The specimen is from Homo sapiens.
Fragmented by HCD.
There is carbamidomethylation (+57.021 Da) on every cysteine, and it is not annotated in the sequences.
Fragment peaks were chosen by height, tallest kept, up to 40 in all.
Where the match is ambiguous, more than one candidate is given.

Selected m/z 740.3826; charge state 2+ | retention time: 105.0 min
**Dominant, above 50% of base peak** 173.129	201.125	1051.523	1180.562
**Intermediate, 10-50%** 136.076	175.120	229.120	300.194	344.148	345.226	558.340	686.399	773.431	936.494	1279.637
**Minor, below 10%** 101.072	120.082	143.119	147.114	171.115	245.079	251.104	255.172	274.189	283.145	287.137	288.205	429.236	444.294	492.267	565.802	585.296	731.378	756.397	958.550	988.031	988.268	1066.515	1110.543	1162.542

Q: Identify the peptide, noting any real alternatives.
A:
1. SLVEDYSQNVAVR [high, 99%]

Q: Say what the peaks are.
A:
b(2)	201.125
y(10)	1180.562
a(2)	173.129
y(9)	1051.523
y(7)	773.431
y(8)	936.494
y(3)	345.226
y(11)	1279.637
y(1)	175.120
y(6)	686.399
int(VE)	229.120
int(VED)	344.148
b(3)	300.194
immonium Y	136.076
y(5)	558.340
y(4)	444.294
y(2)	274.189
b(4)	429.236
immonium Q	101.072
int(VA)	171.115
y(7)-NH3	756.397
int(ED)	245.079
precursor-H2O^2+	731.378
int(YS)	251.104
int(VA-CO)	143.119

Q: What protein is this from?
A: DNA mismatch repair protein Msh6 (MSH6, P52701), residues 1251 to 1263.

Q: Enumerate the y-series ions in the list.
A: y1, y2, y3, y4, y5, y6, y7, y8, y9, y10 and y11.

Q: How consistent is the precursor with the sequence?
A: Calculated m/z: 740.3755; error: +9.5 ppm.